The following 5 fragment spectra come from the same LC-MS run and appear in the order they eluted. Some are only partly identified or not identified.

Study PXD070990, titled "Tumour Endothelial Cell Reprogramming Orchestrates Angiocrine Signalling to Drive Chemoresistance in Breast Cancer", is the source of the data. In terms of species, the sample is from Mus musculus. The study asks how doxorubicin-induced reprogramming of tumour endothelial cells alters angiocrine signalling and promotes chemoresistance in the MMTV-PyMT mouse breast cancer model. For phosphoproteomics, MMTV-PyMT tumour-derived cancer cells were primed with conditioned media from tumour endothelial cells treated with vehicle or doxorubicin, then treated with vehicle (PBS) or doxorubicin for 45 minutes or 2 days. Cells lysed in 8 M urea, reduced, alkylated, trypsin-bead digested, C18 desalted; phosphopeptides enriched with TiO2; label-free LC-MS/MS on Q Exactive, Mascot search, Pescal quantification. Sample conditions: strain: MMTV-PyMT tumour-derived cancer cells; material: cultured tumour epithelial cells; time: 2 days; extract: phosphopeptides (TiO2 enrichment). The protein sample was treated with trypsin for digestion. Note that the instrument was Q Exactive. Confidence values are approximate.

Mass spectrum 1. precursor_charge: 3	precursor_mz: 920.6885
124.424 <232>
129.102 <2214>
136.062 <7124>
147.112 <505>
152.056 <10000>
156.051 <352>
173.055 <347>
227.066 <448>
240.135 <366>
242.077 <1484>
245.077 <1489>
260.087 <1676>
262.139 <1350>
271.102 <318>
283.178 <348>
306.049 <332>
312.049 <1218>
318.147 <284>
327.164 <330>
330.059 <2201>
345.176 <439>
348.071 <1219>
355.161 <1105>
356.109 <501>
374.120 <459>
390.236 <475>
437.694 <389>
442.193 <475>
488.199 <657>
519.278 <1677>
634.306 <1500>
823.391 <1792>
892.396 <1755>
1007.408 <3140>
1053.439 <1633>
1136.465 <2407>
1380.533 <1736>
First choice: N[Deamidated]GS[Phospho]LDSPGKQDAEDEEDEEDEKDK - 90%
Formula: C105H163N28O57P
Calculated mass: 2759.0454 Da
Error: -0.6 ppm
Share of listed intensity explained: 44%
From protein: Nuclear migration protein nudC (Nudc, O35685)
Taxon: Mus musculus
Fragment assignments: 1007.408 is y8, 1136.465 is y9, 129.102 is y1-H2O, 892.396 is y7, 1380.533 is b13, 519.278 is y4, 1053.439 is y18++, 634.306 is y5, 242.077 is b3-H3PO4, 262.139 is y2, 355.161 is b4-H3PO4, 488.199 is int(DEKD), 147.112 is y1, 356.109 is int(EDE-H2O), 390.236 is y3, 374.120 is int(EDE), 437.694 is y7-H2O++, 283.178 is int(PGK), 173.055 is b2

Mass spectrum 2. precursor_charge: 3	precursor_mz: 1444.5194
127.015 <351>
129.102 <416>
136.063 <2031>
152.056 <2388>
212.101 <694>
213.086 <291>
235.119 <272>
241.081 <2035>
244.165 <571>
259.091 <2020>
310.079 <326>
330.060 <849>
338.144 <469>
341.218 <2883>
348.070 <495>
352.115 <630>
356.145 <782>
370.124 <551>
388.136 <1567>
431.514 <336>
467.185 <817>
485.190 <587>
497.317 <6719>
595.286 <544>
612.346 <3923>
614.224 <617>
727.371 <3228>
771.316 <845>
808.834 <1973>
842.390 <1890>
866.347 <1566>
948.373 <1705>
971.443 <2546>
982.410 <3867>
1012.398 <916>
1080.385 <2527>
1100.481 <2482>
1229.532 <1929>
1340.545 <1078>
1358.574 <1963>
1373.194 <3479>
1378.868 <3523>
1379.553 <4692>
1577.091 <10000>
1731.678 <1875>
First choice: S[Phospho]AAGS[Phospho]EKEEEPEEEEEEEEEYDEEEEEEDDDRPPK isolated at M+1 - 90%
Formula: C167H246N40O91P2
Calculated mass: 4329.5327 Da
Share of listed intensity explained: 67%
From protein: Transcription elongation factor SPT5 (Supt5h, O55201)
Taxon: Mus musculus
Fragment assignments: 1577.091 is y25++, 497.317 is y4, 612.346 is y5, 727.371 is y6, 341.218 is y3, 971.443 is y8, 1080.385 is b10-H3PO4, 1100.481 is y9, 241.081 is int(EE-H2O), 259.091 is int(EE), 808.834 is y13++, 1358.574 is y11, 1229.532 is y10, 842.390 is y7, 1731.678 is y14, 388.136 is int(EEE), 866.347 is y14++, 1340.545 is y11-H2O, 1012.398 is y16++, 356.145 is int(EEP), 212.101 is b3-H3PO4, 485.190 is int(EEEP), 244.165 is y2, 370.124 is int(EEE-H2O), 129.102 is y1-H2O, 310.079 is b3

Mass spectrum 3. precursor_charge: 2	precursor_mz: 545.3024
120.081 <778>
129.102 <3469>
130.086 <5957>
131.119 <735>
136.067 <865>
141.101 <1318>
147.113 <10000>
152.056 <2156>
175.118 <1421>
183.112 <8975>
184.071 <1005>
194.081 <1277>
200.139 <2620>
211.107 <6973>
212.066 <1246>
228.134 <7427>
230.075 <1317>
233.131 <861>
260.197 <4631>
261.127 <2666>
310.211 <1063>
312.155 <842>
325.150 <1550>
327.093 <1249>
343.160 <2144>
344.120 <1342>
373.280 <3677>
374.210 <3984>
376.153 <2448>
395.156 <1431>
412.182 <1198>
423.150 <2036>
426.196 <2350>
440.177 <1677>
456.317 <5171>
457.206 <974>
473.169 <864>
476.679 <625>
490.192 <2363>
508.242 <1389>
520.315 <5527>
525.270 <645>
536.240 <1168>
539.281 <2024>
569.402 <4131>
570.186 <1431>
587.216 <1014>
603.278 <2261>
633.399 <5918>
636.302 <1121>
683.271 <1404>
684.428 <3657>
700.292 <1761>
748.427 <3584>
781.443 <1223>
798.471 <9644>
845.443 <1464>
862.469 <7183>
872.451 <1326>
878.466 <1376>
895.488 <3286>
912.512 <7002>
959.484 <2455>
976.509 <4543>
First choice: LNNDIM[Oxidation]LIK - 99%
Formula: C47H84N12O15S
Calculated mass: 1088.5900 Da
Error: +0.2 ppm
Share of listed intensity explained: 71%
Fragment assignments: 147.113 is y1, 798.471 is y7-CH4SO, 228.134 is b2, 862.469 is y7, 912.512 is y8-CH4SO, 211.107 is b2-NH3, 130.086 is y1-NH3, 633.399 is y5, 520.315 is y4, 456.317 is y4-CH4SO, 260.197 is y2, 976.509 is y8, 569.402 is y5-CH4SO, 374.210 is int(IM[Oxidation]L), 373.280 is y3, 684.428 is y6-CH4SO, 748.427 is y6, 129.102 is y1-H2O, 261.127 is int(IM[Oxidation]), 200.139 is a2, 959.484 is y8-NH3, 376.153 is int(DIM[Oxidation]), 490.192 is int(NDIM[Oxidation]), 343.160 is int(NDI), 700.292 is b6-NH3, 440.177 is b4-NH3, 325.150 is b3-NH3, 845.443 is y7-NH3, 344.120 is int(NND), 230.075 is int(ND), 457.206 is b4, 233.131 is int(IM[Oxidation]-CO)

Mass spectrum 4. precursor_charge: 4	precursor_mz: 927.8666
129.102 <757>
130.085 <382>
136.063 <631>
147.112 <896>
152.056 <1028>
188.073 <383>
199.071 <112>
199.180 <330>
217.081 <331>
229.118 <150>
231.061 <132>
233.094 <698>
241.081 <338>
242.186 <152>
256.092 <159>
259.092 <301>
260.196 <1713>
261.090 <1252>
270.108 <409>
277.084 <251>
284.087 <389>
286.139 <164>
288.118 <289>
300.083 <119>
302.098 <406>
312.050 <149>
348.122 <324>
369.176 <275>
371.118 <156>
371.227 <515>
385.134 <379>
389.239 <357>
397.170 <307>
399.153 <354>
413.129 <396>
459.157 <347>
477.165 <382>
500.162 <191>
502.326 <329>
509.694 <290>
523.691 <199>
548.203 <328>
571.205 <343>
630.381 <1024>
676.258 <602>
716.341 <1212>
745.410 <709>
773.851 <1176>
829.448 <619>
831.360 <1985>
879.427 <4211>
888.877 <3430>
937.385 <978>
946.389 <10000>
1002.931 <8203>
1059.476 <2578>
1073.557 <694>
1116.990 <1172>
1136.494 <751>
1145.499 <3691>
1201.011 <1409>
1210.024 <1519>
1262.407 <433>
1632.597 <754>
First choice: M[Oxidation]ES[Phospho]EAGADDSAEEGDLLDDDDNEDRGDDQLELK isolated at M+1 - 60% / M[Oxidation]ESEAGADDS[Phospho]AEEGDLLDDDDNEDRGDDQLELK isolated at M+1 - 30%
Too few site-determining ions to place the modification firmly.
From protein: Heterogeneous nuclear ribonucleoproteins C1/C2 (Hnrnpc, Q9Z204)
Taxon: Mus musculus
Fragment assignments (first sequence): 946.389 is y16++, 1002.931 is y17++, 1145.499 is y20++, 888.877 is y15++, 1059.476 is y18++, 831.360 is y14++, 260.196 is y2, 1210.024 is y21++, 1201.011 is y21-H2O++, 716.341 is y12++, 773.851 is y13++, 1116.990 is y19++, 630.381 is y5, 937.385 is y16-H2O++, 147.112 is y1, 129.102 is y1-H2O, 1136.494 is y20-H2O++, 745.410 is y6, 1073.557 is y9, 371.227 is y3-H2O, 270.108 is int(SAE-H2O), 302.098 is int(ADD), 130.085 is y1-NH3, 389.239 is y3, 241.081 is int(EE-H2O), 502.326 is y4, 259.092 is int(EE), 288.118 is int(SAE), 277.084 is b2, 286.139 is int(GDL), 242.186 is y2-H2O, 229.118 is int(DL), 231.061 is int(DD)

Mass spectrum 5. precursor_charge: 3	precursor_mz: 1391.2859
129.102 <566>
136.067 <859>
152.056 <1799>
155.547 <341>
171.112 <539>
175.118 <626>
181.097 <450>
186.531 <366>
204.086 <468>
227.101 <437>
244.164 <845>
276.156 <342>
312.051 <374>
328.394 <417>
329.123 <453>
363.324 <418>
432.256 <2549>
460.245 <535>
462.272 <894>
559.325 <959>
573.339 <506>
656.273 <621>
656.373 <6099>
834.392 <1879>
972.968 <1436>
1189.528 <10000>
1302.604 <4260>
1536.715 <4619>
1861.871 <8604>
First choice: VAPPPPALT[Phospho]PDSQTVDSSC[Carbamidomethyl]KT[Phospho]PEVSFLPEEASEDTGVR isolated at M+1 - 15% / VAPPPPALT[Phospho]PDSQTVDS[Phospho]SC[Carbamidomethyl]KTPEVSFLPEEASEDTGVR isolated at M+1 - 10% / VAPPPPALT[Phospho]PDSQTVDSS[Phospho]C[Carbamidomethyl]KTPEVSFLPEEASEDTGVR isolated at M+1 - 10% / VAPPPPALT[Phospho]PDS[Phospho]QTVDSSC[Carbamidomethyl]KTPEVSFLPEEASEDTGVR isolated at M+1 - 10% / something else - 55%
Too few site-determining ions to place the modification firmly.
Fragment assignments (first sequence): 1189.528 is y11, 1861.871 is y17, 1536.715 is y14, 1302.604 is y12, 432.256 is y4, 834.392 is y8, 972.968 is y18-H3PO4++, 559.325 is b6, 462.272 is b5, 175.118 is y1, 171.112 is b2, 573.339 is int(PPPPAL), 227.101 is int(PE)